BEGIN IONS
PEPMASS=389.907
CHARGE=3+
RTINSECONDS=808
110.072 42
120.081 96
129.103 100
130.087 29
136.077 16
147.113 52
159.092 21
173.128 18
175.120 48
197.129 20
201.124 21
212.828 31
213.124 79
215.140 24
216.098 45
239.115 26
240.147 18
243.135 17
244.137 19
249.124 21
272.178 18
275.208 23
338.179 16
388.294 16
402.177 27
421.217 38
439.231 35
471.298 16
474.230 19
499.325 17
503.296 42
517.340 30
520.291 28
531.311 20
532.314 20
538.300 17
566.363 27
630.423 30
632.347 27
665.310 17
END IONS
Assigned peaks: 147.113 (y1 +K); 275.208 (y2 +K); 388.294 (y3 +I); 517.340 (y4 +E); 630.423 (y5 +L); 239.115 (b2 +HT); 338.179 (b3 +V); 439.231 (b4 +T); 538.300 (b5 +V); 129.103 (y1-18); 130.087 (y1-17); 499.325 (y4-18); 421.217 (b4-18); 520.291 (b5-18); 110.072 (imm. H)
Best match: HTVTVLEIKK (high, 99%)
PTMs: none
Intensity explained: 41%
Bonds covered: 8 of 9
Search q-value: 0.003
Precursor neutral mass: 1166.699 Da
Order taken from the database: H1-T2

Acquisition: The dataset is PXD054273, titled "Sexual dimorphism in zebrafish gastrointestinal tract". Taxon: Danio rerio. Conditions of this sample: material: gastrointestinal tract. The protease here was trypsin. The instrument was Q Exactive HF, and the fragmentation method was HCD.